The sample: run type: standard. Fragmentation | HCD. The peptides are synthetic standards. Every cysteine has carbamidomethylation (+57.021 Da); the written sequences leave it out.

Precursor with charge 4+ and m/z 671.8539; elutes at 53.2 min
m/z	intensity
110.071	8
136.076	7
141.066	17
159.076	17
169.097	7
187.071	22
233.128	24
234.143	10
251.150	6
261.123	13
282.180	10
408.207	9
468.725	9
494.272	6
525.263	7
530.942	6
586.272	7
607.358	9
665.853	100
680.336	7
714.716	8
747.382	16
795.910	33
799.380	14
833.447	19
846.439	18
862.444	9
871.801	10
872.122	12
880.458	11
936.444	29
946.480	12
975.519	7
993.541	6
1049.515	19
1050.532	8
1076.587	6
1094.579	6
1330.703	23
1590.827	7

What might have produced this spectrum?
ADGSLVHISITPYPAILHEYVSSSK - 99%

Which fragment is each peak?
665.853: y12^2, 795.910: y14^2, 936.444: y8, 233.128: int. PY-28, 1330.703: y12, 187.071: b2, 833.447: y23^3, 1049.515: y9, 846.439: y15^2, 159.076: a2, 747.382: y13^2, 799.380: y7, 261.123: int. PY, 946.480: y17^2, 880.458: b9, 282.180: int. PAI, 871.801: y24^3, 234.143: y2, 468.725: y8^2, 408.207: y4, 862.444: b9-18, 714.716: y19^3, 110.071: imm. H, 136.076: imm. Y, 680.336: b7, 525.263: y9^2, 975.519: b10-18, 1590.827: y14, 169.097: int. PA, 251.150: int. HI, 993.541: b10, 1094.579: b11, 530.942: y14^3, 1076.587: b11-18

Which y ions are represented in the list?
y2, y4, y7, y8, y9, y12, y13, y14, y15, y17, y19, y23 and y24.

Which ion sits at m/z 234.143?
For m/z 234.143, the assignment is y2: the last 2 residues (SK), charge 1+.